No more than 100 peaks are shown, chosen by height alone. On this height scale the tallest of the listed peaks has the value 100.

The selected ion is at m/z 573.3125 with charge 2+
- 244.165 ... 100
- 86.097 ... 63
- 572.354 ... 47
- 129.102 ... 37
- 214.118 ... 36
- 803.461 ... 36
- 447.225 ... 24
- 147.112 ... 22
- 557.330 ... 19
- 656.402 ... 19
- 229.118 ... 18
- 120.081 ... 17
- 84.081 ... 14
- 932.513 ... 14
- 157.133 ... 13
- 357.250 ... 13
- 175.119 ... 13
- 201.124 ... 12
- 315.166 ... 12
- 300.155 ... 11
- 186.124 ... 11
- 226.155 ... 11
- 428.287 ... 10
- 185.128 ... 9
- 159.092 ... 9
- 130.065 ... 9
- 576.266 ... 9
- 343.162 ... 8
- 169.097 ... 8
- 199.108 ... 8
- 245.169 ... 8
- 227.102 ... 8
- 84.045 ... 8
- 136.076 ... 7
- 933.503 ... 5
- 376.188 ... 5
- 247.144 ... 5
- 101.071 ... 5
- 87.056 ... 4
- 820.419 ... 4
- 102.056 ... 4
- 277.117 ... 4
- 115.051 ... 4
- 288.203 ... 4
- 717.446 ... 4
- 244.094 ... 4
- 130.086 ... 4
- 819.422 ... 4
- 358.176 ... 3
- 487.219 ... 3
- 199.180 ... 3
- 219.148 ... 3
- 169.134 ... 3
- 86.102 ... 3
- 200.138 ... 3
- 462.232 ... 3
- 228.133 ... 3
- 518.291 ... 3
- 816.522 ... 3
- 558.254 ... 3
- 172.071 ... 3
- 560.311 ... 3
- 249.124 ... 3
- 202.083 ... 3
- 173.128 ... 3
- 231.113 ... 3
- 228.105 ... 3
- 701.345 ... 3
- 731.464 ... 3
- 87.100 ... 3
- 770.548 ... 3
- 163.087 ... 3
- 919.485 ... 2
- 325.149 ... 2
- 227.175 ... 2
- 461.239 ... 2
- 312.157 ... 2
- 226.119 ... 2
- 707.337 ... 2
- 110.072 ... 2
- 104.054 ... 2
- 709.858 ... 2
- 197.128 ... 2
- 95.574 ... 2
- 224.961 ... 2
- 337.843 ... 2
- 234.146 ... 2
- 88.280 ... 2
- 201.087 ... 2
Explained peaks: Imm-E-H2O = 84.045 | Imm-K-NH3 = 84.081 | Imm-L/I = 86.097 | a2+ = 87.056 | Imm-L/I 13C = 87.100 | Imm-E = 102.056 | b2+ = 115.051 | Imm-F = 120.081 | y1-H2O+ = 129.102 | y1-NH3+ = 130.086 | y1+ = 147.112 | int. AI-CO = 157.133 | int. AI = 185.128 | a3+ = 186.124 | int. EA = 201.087 | int. VE-CO = 201.124 | b3+ = 214.118 | int. FV-CO = 219.148 | y2-H2O+ = 226.155 | int. VE = 229.118 | y2+ = 244.165 | y2+ 13C = 245.169 | int. FV = 247.144 | int. EF-CO = 249.124 | int. EF = 277.117 | int. VEA = 300.155 | a4+ = 315.166 | b4-H2O+ = 325.149 | b4+ = 343.162 | y3+ = 357.250 | int. VEF-H2O = 358.176 | int. VEF = 376.188 | y4+ = 428.287 | int. FVEA = 447.225 | y5+ = 557.330 | y6+ = 656.402 | y7+ = 803.461 | y8+ = 932.513
Possible peptides:
1) GGVEFVEAIPK 0.99
Modified residues: none
Molecular formula: C53H84N12O16
Calculated mass: 1144.6128 Da
Precursor error: -2.1 ppm
Explained intensity: 71%
Bonds covered: 9 of 10
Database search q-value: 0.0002
Protein match: Luciferin 4-monooxygenase (NEMVEDRAFT_v1g114506, A7SDT0)
Protein positions: 496-506
Protein's organism: Nematostella vectensis
Precursor neutral mass: 1144.610 Da
Order not shown by the fragments: none

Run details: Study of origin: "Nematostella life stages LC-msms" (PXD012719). Material from Nematostella vectensis was analysed. Digested with trypsin. The spectra were recorded on Q Exactive. Multiply charged fragments may be listed at their singly charged m/z, since the data were charge-deconvoluted.